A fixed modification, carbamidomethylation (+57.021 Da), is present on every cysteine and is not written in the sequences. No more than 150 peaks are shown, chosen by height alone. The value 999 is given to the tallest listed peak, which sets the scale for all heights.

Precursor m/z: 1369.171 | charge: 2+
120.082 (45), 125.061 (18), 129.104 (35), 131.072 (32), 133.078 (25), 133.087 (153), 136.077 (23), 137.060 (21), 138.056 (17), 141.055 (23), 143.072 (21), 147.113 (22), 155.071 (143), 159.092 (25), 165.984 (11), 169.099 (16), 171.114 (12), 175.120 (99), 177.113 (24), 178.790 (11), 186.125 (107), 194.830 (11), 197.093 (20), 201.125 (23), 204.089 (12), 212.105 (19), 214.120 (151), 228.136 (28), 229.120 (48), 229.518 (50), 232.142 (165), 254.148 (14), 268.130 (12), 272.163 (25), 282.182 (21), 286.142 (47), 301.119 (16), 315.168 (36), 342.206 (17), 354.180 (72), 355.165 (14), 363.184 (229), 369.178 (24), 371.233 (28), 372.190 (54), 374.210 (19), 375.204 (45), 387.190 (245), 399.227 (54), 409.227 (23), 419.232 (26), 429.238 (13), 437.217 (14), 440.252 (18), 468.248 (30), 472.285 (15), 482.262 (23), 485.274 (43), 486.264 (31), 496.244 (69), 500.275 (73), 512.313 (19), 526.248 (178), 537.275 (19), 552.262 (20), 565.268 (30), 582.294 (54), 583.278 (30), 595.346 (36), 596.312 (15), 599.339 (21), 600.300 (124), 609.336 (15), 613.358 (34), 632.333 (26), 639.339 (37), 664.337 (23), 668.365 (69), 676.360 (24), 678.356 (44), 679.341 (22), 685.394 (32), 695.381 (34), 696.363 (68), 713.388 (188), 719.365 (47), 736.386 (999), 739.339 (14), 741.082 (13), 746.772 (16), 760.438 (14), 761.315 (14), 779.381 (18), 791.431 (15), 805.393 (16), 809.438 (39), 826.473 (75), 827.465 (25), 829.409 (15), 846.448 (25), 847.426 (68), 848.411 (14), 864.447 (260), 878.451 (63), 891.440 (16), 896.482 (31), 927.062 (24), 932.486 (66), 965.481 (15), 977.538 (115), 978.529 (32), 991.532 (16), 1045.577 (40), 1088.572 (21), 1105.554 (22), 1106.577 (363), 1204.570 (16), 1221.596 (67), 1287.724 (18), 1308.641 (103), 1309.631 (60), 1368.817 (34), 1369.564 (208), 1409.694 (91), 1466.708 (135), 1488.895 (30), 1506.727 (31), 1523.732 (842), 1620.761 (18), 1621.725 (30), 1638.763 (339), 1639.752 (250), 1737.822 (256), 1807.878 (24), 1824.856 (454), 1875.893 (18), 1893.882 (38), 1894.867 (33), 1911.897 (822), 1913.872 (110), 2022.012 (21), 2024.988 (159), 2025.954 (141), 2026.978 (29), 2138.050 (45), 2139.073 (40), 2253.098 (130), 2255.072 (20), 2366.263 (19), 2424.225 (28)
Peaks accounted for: imm(Y) (136.077); int(GL) (171.114); y1 (175.120); a2 (186.125); b2-NH3 (197.093); int(VT) (201.125); b2 (214.120); int(LD) (229.120); y2 (232.142); int(TGL) (272.163); int(GLD) (286.142); b3 (315.168); int(LDL) (342.206); b4-H2O (354.180); b4-NH3 (355.165); y3 (363.184); int(VTGL) (371.233); b4 (372.190); int(PLY) (374.210); int(TGLD) (387.190); int(GLDL) (399.227); int(DLLS) (429.238); b5-NH3 (468.248); b5 (485.274); y4 (526.248); b6-H2O (582.294); b6-NH3 (583.278); b6 (600.300); y5 (639.339); a7 (685.394); b7-H2O (695.381); b7-NH3 (696.363); b7 (713.388); y6-NH3 (719.365); y6 (736.386); b8-NH3 (809.438); b8 (826.473); y7-NH3 (847.426); y7 (864.447); b9-NH3 (896.482); y8 (977.538); y9-H2O (1088.572); y9 (1106.577); y10-NH3 (1204.570); y10 (1221.596); y11 (1308.641); y12 (1409.694); y13 (1466.708); y14 (1523.732); y15-H2O (1620.761); y15-NH3 (1621.725); y15 (1638.763); y16 (1737.822); y17 (1824.856); y18-H2O (1893.882); y18 (1911.897); y19 (2024.988); y20 (2138.050); y21 (2253.098)
First choice: NVTGLDLLSSVDGGTSDEIQPLYMGR, 0.99
Formula: C116H189N31O43S
Backbone bonds with an ion: 24 of 25
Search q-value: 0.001
From protein: Zinc finger FYVE domain-containing protein 16 (ZFYVE16, Q7Z3T8)
Location: 96-121
Species: Homo sapiens
Stretches of unproven order: N1-V2

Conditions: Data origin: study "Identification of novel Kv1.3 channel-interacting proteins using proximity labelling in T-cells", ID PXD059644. Organism of origin: Homo sapiens. Sample details: strain: Jurkat clone E6-1; material: cells; medium: RPMI-1640 with 10% FBS. Digestion was done with trypsin. Tandem mass spectra were obtained on Q Exactive. The peak lists were processed by MaxQuant, which moves fragments of known charge to their 1+ m/z.